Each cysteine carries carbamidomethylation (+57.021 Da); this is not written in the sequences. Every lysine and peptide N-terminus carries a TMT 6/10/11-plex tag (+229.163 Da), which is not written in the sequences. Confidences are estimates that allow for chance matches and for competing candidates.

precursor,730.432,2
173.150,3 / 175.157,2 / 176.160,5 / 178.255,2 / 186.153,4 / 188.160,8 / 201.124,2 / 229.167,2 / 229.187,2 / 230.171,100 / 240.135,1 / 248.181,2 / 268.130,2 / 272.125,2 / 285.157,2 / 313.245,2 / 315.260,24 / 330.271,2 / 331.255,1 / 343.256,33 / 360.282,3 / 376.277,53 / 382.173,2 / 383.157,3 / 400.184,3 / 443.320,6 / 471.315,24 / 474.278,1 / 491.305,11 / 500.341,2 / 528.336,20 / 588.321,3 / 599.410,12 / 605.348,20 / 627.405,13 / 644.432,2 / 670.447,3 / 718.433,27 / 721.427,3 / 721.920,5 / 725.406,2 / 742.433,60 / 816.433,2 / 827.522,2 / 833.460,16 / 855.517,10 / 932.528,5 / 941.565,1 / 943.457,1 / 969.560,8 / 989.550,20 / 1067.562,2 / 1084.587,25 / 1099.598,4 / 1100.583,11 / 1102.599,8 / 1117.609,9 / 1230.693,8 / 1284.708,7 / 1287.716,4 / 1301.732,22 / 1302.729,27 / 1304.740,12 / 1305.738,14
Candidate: LQGVDINDK
Confidence in the match: firm, 99%
Could also be: none
Mods: only the fixed ones
Molecular formula: C58[13C]8H112N14[15N]2O20
Bonds covered: 8 of 8
Protein: DNA-directed RNA polymerase subunit beta' (rpoC, Q250N9)
Organism: Desulfitobacterium hafniense
Residues the ladder does not order: none
Fragment assignments: y1 = 376.277, y2 = 491.305, y3 = 605.348, y4 = 718.433, y5 = 833.460, y6 = 932.528, y7 = 989.550, y8 = 1117.609, b1 = 343.256, b2 = 471.315, b3 = 528.336, b4 = 627.405, b5 = 742.433, b6 = 855.517, b7 = 969.560, b8 = 1084.587, y2-NH3 = 474.278, y3-NH3 = 588.321, y5-NH3 = 816.433, y8-H2O = 1099.598, y8-NH3 = 1100.583, b5-NH3 = 725.406, b8-NH3 = 1067.562, a1 = 315.260, a2 = 443.320, a3 = 500.341, a4 = 599.410, a6 = 827.522, a7 = 941.565, precursor-H2O++ = 721.427, precursor-NH3++ = 721.920, int GVD = 272.125, int QGV = 285.157, int QGVD = 400.184, intact tag = 230.171

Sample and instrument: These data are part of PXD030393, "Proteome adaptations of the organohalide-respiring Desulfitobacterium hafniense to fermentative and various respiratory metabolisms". Sample from Desulfitobacterium hafniense DCB-2. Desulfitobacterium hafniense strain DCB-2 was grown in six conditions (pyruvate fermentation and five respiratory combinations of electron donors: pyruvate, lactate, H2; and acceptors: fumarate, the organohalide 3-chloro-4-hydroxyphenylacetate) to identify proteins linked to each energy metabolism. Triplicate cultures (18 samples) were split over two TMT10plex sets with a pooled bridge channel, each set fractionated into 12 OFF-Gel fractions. Sample conditions: strain: DCB-2; material: cells; extract: OFF-Gel peptide fraction; fraction: 01. The peptides come from proteins digested with trypsin. Which instrument and fragmentation? Orbitrap Fusion Lumos and HCD.